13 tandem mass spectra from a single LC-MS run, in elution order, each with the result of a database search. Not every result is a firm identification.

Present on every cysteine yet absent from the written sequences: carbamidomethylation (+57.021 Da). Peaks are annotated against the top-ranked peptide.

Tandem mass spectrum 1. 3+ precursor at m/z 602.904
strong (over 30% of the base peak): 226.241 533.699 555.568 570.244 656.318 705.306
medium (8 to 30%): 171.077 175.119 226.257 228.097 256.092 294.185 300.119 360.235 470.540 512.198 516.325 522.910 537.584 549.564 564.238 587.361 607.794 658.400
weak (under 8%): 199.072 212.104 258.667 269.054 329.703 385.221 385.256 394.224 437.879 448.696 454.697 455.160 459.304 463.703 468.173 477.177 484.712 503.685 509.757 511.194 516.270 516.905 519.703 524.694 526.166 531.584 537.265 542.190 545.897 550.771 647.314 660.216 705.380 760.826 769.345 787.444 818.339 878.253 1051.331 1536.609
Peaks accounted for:
570.244,parent-98^3
705.306,y(13)^2
656.318,y(13)-98^2
516.325,y(5)
470.540,y(13)^3
587.361,y(6)
658.400,y(7)
294.185,y(6)^2
360.235,y(3)
175.119,y(1)
300.119,b(3)-98
171.077,b(2)-98
607.794,y(12)-98^2
258.667,y(5)^2
760.826,y(14)-18^2
459.304,y(4)
550.771,y(11)-98^2
269.054,b(2)
329.703,y(7)^2
1051.331,b(9)-98
212.104,internal PN
787.444,y(8)
394.224,y(8)^2
385.221,y(8)-18^2
Possible identities:
1) TS[Phospho]EPNS[Phospho]EDEAAGVGKR [50%]
2) T[Phospho]SEPNS[Phospho]EDEAAGVGKR [45%]
Localization is not certain.

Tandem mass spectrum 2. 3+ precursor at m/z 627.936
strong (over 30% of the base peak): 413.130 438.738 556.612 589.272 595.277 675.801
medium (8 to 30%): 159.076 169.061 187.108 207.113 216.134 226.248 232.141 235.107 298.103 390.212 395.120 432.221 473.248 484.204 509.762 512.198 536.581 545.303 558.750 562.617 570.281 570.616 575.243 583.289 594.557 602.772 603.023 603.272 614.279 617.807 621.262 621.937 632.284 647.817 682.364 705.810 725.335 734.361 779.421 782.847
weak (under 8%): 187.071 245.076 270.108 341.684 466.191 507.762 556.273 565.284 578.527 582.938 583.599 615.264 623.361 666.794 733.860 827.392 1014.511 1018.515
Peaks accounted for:
595.277,parent-98^3
438.738,y(8)^2
473.248,y(9)-98^2
614.279,y(11)^2
575.243,y(15)^3
621.937,parent-18^3
232.141,y(2)
705.810,y(13)-98^2
779.421,y(7)
545.303,y(5)
159.076,b(2)
432.221,y(4)
390.212,y(7)^2
682.364,y(6)
341.684,y(6)^2
Possible identities:
1) SASKS[Phospho]NPSS[Phospho]PPHLAEGR [85%]
2) SAS[Phospho]KSNPSS[Phospho]PPHLAEGR [5%]
Localization is not certain.
Chemical formula: C71H118N24O32P2

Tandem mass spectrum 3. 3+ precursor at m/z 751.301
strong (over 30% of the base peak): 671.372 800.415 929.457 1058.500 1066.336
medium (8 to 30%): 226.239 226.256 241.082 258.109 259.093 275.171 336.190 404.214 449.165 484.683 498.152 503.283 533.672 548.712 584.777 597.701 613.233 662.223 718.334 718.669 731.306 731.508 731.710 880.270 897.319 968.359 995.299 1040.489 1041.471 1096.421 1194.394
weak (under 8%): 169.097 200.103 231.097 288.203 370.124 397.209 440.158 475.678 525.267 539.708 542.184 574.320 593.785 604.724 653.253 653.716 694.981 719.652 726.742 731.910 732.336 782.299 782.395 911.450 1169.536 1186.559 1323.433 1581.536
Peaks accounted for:
671.372,y(7)
929.457,y(9)
1058.500,y(10)
800.415,y(8)
1066.336,b(9)
336.190,y(7)^2
995.299,b(8)
484.683,b(9)-98^2
1194.394,b(10)
241.082,internal EE-18
897.319,b(8)-98
404.214,y(4)
259.093,internal EE
662.223,b(11)^2
449.165,b(8)-98^2
968.359,b(9)-98
533.672,b(9)^2
275.171,y(3)
1041.471,y(10)-17
498.152,b(8)^2
597.701,b(10)^2
880.270,b(7)
613.233,b(11)-98^2
1040.489,y(10)-18
503.283,y(5)
584.777,y(11)-18^2
548.712,b(10)-98^2
258.109,internal QE
1096.421,b(10)-98
574.320,y(6)
1323.433,b(11)
200.103,internal AQ
782.299,b(7)-98
911.450,y(9)-18
726.742,b(12)^2
169.097,internal PA
1186.559,y(11)
231.097,internal TE
593.785,y(11)^2
1169.536,y(11)-17
1581.536,b(13)
653.253,b(6)-98
653.716,b(11)-17^2
397.209,internal EPAV
525.267,internal PAVEGA
Possible identities:
1) STEHS[Phospho]EEDAQEEEPAVEGAK [60%]
2) S[Phospho]TEHSEEDAQEEEPAVEGAK [30%]
3) ST[Phospho]EHSEEDAQEEEPAVEGAK [10%]
Localization is not certain.

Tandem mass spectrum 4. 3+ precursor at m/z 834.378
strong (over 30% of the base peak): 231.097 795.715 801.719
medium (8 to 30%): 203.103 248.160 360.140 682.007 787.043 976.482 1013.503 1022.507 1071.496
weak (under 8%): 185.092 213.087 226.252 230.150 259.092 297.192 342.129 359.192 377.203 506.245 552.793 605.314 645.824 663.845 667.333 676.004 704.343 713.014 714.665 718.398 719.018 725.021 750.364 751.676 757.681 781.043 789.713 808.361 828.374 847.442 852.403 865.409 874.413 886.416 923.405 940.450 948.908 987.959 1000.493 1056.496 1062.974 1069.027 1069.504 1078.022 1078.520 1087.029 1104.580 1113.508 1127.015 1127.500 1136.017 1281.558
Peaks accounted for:
801.719,parent-98^3
231.097,b(2)
203.103,a(2)
248.160,y(2)
360.140,b(3)
1071.496,y(19)^2
1022.507,y(19)-98^2
976.482,y(8)
714.665,y(19)^3
828.374,parent-18^3
757.681,y(20)^3
645.824,y(11)^2
552.793,y(9)^2
506.245,y(4)
297.192,internal PAK
605.314,y(5)
847.442,y(7)
923.405,y(16)^2
718.398,y(6)
377.203,y(3)
874.413,y(16)-98^2
886.416,b(8)
1087.029,y(20)-98^2
259.092,internal EE
1104.580,y(9)
359.192,y(3)-18
808.361,y(14)^2
1136.017,y(20)^2
1127.015,y(20)-18^2
342.129,b(3)-18
1113.508,b(11)-98
230.150,y(2)-18
1062.974,b(19)^2
213.087,b(2)-18
948.908,b(17)^2
Possible identities:
1) TEEPAKTEGTS[Phospho]GEKEEIVEETK [65%]
2) TEEPAKTEGT[Phospho]SGEKEEIVEETK [35%]
Localization is not certain.

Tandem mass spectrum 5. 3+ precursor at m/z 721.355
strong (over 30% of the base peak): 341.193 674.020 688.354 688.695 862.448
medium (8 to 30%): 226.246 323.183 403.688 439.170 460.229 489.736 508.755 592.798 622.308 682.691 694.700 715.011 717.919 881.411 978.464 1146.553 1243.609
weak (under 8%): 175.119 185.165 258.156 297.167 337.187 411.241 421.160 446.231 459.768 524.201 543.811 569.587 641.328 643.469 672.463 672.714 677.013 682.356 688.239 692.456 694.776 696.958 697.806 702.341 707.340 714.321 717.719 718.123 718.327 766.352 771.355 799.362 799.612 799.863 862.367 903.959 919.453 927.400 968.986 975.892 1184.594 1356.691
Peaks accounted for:
862.448,y(16)^2
688.695,parent-98^3
341.193,b(3)-98
489.736,y(9)^2
439.170,b(3)
978.464,y(9)
592.798,b(10)^2
460.229,b(7)^2
622.308,y(12)^2
403.688,b(6)^2
1243.609,y(12)
508.755,b(8)^2
1146.553,y(11)
881.411,y(8)
175.119,y(1)
1184.594,b(10)
919.453,b(7)
258.156,b(2)
1356.691,y(13)
421.160,b(3)-18
766.352,y(7)-18
641.328,b(11)^2
903.959,y(17)-98^2
543.811,b(10)-98^2
411.241,b(7)-98^2
459.768,b(8)-98^2
Possible identities:
1) RTT[Phospho]PNRLPPAPPQSGSSYR [90%]
Chemical formula: C89H145N30O31P

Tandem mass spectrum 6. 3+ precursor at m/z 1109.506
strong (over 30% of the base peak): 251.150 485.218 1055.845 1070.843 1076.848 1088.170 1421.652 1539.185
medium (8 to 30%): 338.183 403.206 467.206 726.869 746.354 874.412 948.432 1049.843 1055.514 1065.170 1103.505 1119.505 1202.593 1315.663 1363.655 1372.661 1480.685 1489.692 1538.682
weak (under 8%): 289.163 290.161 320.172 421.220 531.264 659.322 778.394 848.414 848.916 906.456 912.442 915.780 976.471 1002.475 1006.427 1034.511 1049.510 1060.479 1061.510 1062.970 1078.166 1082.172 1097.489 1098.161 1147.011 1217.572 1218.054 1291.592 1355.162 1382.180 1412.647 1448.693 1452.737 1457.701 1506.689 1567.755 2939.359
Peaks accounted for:
1076.848,parent-98^3
251.150,b(2)
1539.185,y(26)^2+i
485.218,b(4)
1421.652,y(24)^2
1088.170,parent-64^3
1372.661,y(24)-98^2
1202.593,y(10)
1538.682,y(26)^2
1315.663,y(11)
726.869,y(12)^2
746.354,y(6)
1489.692,y(26)-98^2
338.183,b(3)
874.412,y(7)
1119.505,b(19)^2
467.206,b(4)-18
403.206,y(3)
1002.475,y(8)
1062.970,b(18)^2
1452.737,y(12)
1506.689,y(26)-64^2
1006.427,b(17)^2
1218.054,b(21)-18^2
976.471,y(16)^2
531.264,y(4)
421.220,b(4)-64
778.394,b(7)
906.456,b(8)
912.442,y(15)^2
1412.647,y(24)-18^2
659.322,y(5)
848.916,y(14)^2+i
320.172,b(3)-18
1034.511,b(9)
1147.011,y(19)^2
1567.755,y(13)
848.414,y(14)^2
289.163,y(2)
Possible identities:
1) HISM[Oxidation]PPVQQSSS[Phospho]QQQDHLLSQQSQQNNR [35%]
2) HISM[Oxidation]PPVQQS[Phospho]SSQQQDHLLSQQSQQNNR [35%]
3) HISM[Oxidation]PPVQQSS[Phospho]SQQQDHLLSQQSQQNNR [30%]
Localization is not certain.

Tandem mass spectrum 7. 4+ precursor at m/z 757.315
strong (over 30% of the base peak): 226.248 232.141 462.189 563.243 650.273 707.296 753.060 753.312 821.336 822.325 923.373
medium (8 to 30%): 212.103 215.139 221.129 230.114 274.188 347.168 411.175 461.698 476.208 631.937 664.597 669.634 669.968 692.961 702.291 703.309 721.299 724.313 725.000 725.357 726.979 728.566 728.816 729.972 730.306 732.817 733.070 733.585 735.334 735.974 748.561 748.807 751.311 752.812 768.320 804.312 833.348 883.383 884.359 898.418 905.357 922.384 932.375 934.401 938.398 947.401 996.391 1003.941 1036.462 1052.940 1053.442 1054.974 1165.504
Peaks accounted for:
753.312,parent-17^4+i
707.296,y(7)
753.060,parent-17^4
563.243,b(6)
232.141,y(2)
821.336,y(8)
650.273,y(6)
230.114,b(3)
752.812,parent-18^4
922.384,y(9)
833.348,b(16)-98^2
996.391,b(18)^2
735.974,b(20)^3
476.208,y(4)
702.291,b(19)^3
804.312,y(8)-17
905.357,y(9)-17
947.401,b(18)-98^2
1003.941,b(19)-98^2
1053.442,b(19)^2+i
347.168,y(3)
732.817,parent-98^4
932.375,b(26)^3
733.070,parent-98^4+i
215.139,internal LT
461.698,y(9)^2
664.597,b(18)^3
411.175,y(8)^2
1052.940,b(19)^2
212.103,b(3)-18
Possible identities:
1) GATFGEDKHS[Phospho]S[Phospho]DGKSVVELTNGSSEDGR [40%]
2) GATFGEDKHS[Phospho]SDGKS[Phospho]VVELTNGSSEDGR [25%]
3) GATFGEDKHSS[Phospho]DGKS[Phospho]VVELTNGSSEDGR [20%]
Localization is not certain.

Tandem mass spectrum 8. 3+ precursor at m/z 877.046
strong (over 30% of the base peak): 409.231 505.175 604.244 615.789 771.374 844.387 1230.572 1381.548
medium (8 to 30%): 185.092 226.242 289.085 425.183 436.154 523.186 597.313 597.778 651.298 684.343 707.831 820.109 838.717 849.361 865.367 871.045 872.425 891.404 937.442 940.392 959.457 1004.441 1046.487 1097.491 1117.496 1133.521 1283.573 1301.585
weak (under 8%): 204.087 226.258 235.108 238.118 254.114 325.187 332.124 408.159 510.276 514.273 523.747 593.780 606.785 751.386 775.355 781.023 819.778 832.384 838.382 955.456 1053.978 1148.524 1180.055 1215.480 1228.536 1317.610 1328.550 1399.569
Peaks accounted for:
615.789,y(12)^2
844.387,parent-98^3
1230.572,y(12)
1381.548,b(13)-18
409.231,y(3)
505.175,b(4)-18
604.244,b(5)-18
771.374,y(7)
959.457,y(9)
707.831,y(14)^2
872.425,y(8)
1046.487,y(10)
1117.496,b(11)-98
940.392,y(19)^2
436.154,b(3)
684.343,y(6)
1301.585,b(13)-98
1133.521,y(11)
891.404,y(19)-98^2
651.298,b(13)-98^2
289.085,b(2)
523.186,b(4)
1004.441,y(20)^2
597.313,y(5)
1097.491,y(22)^2
871.045,parent-18^3
185.092,internal PS
606.785,y(12)-18^2
1399.569,b(13)
510.276,y(4)
408.159,a(3)
523.747,y(10)^2
1317.610,y(13)
1053.978,y(21)^2
955.456,y(20)-98^2
235.108,internal FS
1228.536,y(24)^2
781.023,y(23)^3
1215.480,b(11)
Possible identities:
1) [Acetyl]-MDFSVKPSGGS[Phospho]PSPSSSTSSSTPHR [65%]
2) [Acetyl]-MDFSVKPS[Phospho]GGSPSPSSSTSSSTPHR [30%]
Localization is not certain.

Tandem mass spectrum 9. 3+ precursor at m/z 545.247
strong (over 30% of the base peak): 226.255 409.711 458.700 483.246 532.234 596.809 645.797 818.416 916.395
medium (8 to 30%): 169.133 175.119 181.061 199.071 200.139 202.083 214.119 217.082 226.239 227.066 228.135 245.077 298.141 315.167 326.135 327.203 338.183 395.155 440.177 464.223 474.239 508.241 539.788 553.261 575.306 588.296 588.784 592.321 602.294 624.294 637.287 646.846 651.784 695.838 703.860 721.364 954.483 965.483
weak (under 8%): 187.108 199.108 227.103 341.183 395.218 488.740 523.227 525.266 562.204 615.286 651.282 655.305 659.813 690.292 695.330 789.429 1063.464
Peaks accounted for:
532.234,y(8)^2
458.700,y(7)^2
409.711,y(7)-98^2
596.809,y(10)-98^2
483.246,y(8)-98^2
818.416,y(7)-98
916.395,y(7)
645.797,y(10)^2
553.261,b(5)-18
440.177,b(4)-18
200.139,internal NI-28
214.119,internal VN
245.077,b(2)
338.183,y(2)
464.223,y(4)-98
227.066,b(2)-18
326.135,b(3)-18
315.167,internal EKG
228.135,internal NI
175.119,y(1)
588.784,y(9)^2
637.287,y(10)-17^2
217.082,a(2)
965.483,y(8)-98
539.788,y(9)-98^2
327.203,internal VNI
703.860,y(12)-98^2
592.321,y(5)-98
721.364,y(6)-98
523.227,y(8)-18^2
199.108,internal PE-28
690.292,y(5)
695.330,y(11)^2
562.204,y(4)
1063.464,y(8)
227.103,internal PE
Possible identities:
1) EDVNIFPEKGS[Phospho]YR [99%]
Chemical formula: C69H105N18O26P

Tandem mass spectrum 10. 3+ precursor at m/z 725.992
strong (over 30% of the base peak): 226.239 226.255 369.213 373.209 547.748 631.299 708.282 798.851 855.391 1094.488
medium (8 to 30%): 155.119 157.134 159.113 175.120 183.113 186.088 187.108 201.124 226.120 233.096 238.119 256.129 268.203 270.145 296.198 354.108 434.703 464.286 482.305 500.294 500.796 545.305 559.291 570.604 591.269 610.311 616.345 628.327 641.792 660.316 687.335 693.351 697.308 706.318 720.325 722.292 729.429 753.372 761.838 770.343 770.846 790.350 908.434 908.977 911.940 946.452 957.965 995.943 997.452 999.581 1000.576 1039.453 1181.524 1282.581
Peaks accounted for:
798.851,y(14)^2
1094.488,y(9)
855.391,y(15)^2
369.213,b(4)-98
373.209,y(3)
547.748,y(9)^2
187.108,b(2)
1181.524,y(10)
159.113,a(2)
256.129,b(3)-98
559.291,y(4)
591.269,y(10)^2
186.088,internal GQ
761.838,y(13)-17^2
641.792,y(11)^2
706.318,y(12)^2
1282.581,y(11)
790.350,y(14)-17^2
770.846,y(13)^2+i
753.372,y(6)
946.452,y(17)-98^2
997.452,y(8)
770.343,y(13)^2
911.940,y(16)^2
697.308,y(12)-18^2
354.108,b(3)
434.703,y(7)^2
720.325,parent-17^3
482.305,b(5)-98
722.292,internal PEDGHW
Possible identities:
1) VSS[Phospho]ILGQETSPEDGHWPEK [95%]
Chemical formula: C91H139N24O36P

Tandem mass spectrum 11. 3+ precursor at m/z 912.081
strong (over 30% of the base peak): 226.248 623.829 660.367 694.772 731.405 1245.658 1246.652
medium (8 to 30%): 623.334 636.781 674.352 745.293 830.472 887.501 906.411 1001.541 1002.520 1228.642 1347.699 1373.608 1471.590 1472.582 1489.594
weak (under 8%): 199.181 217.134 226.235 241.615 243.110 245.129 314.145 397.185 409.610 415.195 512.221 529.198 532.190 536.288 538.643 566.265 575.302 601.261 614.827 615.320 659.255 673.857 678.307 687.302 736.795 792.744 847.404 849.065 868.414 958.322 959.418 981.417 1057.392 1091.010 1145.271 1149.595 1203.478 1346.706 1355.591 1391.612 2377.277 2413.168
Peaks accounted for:
1245.658,y(12)
660.367,y(6)
731.405,y(7)
694.772,b(12)^2
887.501,y(9)
623.334,y(12)^2
1472.582,b(13)-18+i
1471.590,b(13)-18
830.472,y(8)
906.411,parent-17^3
745.293,b(13)^2
1228.642,y(12)-17
1001.541,y(10)
1489.594,b(13)
217.134,internal PF-28
245.129,internal PF
659.255,b(11)^2
673.857,y(13)^2
243.110,internal QN
529.198,b(9)-18^2
1346.706,y(13)
1057.392,b(9)-18
1391.612,b(13)-98
958.322,b(8)-18
314.145,internal QNA
415.195,internal QNAT
Possible identities:
1) [Acetyl]-S[Phospho]STKDM[Oxidation]STVQNATPFNGVAPSTTVR [45%]
2) [Acetyl]-SS[Phospho]TKDM[Oxidation]STVQNATPFNGVAPSTTVR [20%]
3) [Acetyl]-SSTKDM[Oxidation]S[Phospho]TVQNATPFNGVAPSTTVR [15%]
4) [Acetyl]-SST[Phospho]KDM[Oxidation]STVQNATPFNGVAPSTTVR [10%]
Localization is not certain.

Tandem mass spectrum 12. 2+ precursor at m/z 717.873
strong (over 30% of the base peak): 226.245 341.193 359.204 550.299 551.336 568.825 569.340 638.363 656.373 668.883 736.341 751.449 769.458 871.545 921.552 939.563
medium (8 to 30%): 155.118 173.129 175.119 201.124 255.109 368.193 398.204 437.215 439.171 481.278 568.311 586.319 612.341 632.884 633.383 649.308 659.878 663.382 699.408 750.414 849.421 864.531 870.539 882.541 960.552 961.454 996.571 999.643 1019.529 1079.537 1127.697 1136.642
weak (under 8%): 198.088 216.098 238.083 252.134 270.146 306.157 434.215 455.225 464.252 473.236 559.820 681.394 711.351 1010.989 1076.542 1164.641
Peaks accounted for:
341.193,y(3)-98
568.825,y(11)-98^2
638.363,y(6)-98
751.449,y(7)-98
668.883,parent-98^2
736.341,y(6)
921.552,y(9)-98
551.336,y(5)-98
201.124,b(2)
649.308,y(5)
175.119,y(1)
568.311,b(6)-18
586.319,b(6)
439.171,y(3)
398.204,b(4)-18
849.421,y(7)
173.129,a(2)
864.531,y(8)-98
699.408,b(7)
612.341,y(12)-98^2
1019.529,y(9)
996.571,b(10)
1136.642,y(11)-98
473.236,b(5)
681.394,b(7)-18
455.225,b(5)-18
270.146,b(3)-18
Possible identities:
1) LSSQGLLSPIPS[Phospho]R [75%]
2) LSSQGLLS[Phospho]PIPSR [20%]
Localization is not certain.

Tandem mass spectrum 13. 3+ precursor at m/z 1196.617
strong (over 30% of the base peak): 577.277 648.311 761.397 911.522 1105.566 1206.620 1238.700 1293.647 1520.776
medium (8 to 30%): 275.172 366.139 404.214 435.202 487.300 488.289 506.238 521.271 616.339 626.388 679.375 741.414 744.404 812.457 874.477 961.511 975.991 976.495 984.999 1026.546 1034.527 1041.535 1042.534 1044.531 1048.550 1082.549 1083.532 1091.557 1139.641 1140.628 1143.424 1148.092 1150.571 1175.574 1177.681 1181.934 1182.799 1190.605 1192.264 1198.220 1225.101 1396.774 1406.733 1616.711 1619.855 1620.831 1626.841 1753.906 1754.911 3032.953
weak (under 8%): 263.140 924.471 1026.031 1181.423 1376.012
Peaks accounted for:
1293.647,y(14)
1520.776,y(16)
1238.700,b(12)
648.311,y(7)
1105.566,y(12)
911.522,b(9)
761.397,y(8)
577.277,y(6)
1206.620,y(13)
1139.641,b(11)
1148.092,b(24)^2
506.238,y(5)
1026.546,b(10)
435.202,y(4)
976.495,b(21)-17^2
1396.774,b(14)
1406.733,y(15)
1175.574,y(26)^2
626.388,b(6)
961.511,y(10)
984.999,b(21)^2
874.477,y(9)
1619.855,y(17)
741.414,b(7)
1190.605,parent-18^3
1034.527,b(22)^2
975.991,b(21)-18^2
812.457,b(8)
1091.557,b(23)^2
1225.101,y(27)^2
1754.911,b(19)+i
1048.550,y(11)
1082.549,b(23)-18^2
1753.906,b(19)
275.172,y(3)
1026.031,b(22)-17^2
Possible identities:
1) KVEGLVDAVDIVGTGGDGANTVNISTGSSILAAACGAK [99%]
Chemical formula: C150H255N43O56S

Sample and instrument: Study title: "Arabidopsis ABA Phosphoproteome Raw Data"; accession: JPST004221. The sample analysed here came from Arabidopsis thaliana. Protease used: trypsin. Mass spectrometer Q Exactive, fragmentation HCD.